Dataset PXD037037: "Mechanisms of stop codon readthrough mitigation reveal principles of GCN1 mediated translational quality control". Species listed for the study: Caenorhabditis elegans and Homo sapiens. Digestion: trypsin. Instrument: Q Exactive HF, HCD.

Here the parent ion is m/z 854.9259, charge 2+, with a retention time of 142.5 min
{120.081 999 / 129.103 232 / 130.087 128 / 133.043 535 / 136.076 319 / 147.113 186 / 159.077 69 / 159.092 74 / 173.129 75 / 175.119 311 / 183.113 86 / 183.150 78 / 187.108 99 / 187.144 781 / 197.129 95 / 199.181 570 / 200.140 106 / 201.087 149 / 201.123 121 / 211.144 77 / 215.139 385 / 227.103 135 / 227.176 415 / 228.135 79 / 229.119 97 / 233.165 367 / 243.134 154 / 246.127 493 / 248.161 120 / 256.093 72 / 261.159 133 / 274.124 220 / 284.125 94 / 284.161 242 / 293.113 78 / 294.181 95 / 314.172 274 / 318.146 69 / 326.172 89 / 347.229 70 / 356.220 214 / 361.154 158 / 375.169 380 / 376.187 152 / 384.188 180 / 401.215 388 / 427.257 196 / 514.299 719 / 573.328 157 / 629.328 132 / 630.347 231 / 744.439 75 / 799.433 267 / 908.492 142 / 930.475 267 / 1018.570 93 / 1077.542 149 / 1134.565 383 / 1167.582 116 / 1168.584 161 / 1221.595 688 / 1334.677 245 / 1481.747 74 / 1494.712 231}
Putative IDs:
1. TIC(cam)LSGFMGIDLPER [near certain]
Elemental formula: C74H121N19O23S2
Theoretical neutral mass: 1707.8324 Da
Matched intensity: 60%
Bond coverage: 11 of 14
Order not fixed by the main ion series: T1-I2, G9-I10, P13-E14
Annotated peaks:
{120.081 999 (immonium F) / 129.103 232 (unknown) / 130.087 128 (unknown) / 133.043 535 (immonium C(cam)) / 136.076 319 (unknown) / 147.113 186 (unknown) / 159.077 69 (unknown) / 159.092 74 (unknown) / 173.129 75 (internal-LS-CO) / 175.119 311 (y1) / 183.113 86 (internal-LS-H2O) / 183.150 78 (internal-LP-CO) / 187.108 99 (unknown) / 187.144 781 (a2) / 197.129 95 (b2-H2O) / 199.181 570 (unknown) / 200.140 106 (unknown) / 201.087 149 (unknown) / 201.123 121 (internal-LS) / 211.144 77 (internal-LP) / 215.139 385 (b2) / 227.103 135 (internal-PE) / 227.176 415 (unknown) / 228.135 79 (unknown) / 229.119 97 (internal-ID) / 233.165 367 (unknown) / 243.134 154 (unknown) / 246.127 493 (internal-IC(cam)-CO) / 248.161 120 (unknown) / 256.093 72 (unknown) / 261.159 133 (unknown) / 274.124 220 (internal-IC(cam)) / 284.125 94 (unknown) / 284.161 242 (unknown) / 293.113 78 (unknown) / 294.181 95 (unknown) / 314.172 274 (unknown) / 318.146 69 (unknown) / 326.172 89 (internal-DLP) / 347.229 70 (unknown) / 356.220 214 (unknown) / 361.154 158 (internal-C(cam)LS) / 375.169 380 (b3) / 376.187 152 (unknown) / 384.188 180 (y3-NH3) / 401.215 388 (y3) / 427.257 196 (unknown) / 514.299 719 (y4) / 573.328 157 (unknown) / 629.328 132 (y5) / 630.347 231 (unknown) / 744.439 75 (unknown) / 799.433 267 (y7) / 908.492 142 (unknown) / 930.475 267 (y8) / 1018.570 93 (unknown) / 1077.542 149 (y9) / 1134.565 383 (y10) / 1167.582 116 (unknown) / 1168.584 161 (unknown) / 1221.595 688 (y11) / 1334.677 245 (y12) / 1481.747 74 (unknown) / 1494.712 231 (y13)}
Another precursor seems to contribute: IIEAIYEMLGPEVTK [z=2] - y1 147.113, b2 227.176, y2 248.161, y3 347.229, b3 356.220, b4 427.257, y5 573.328, y6 630.347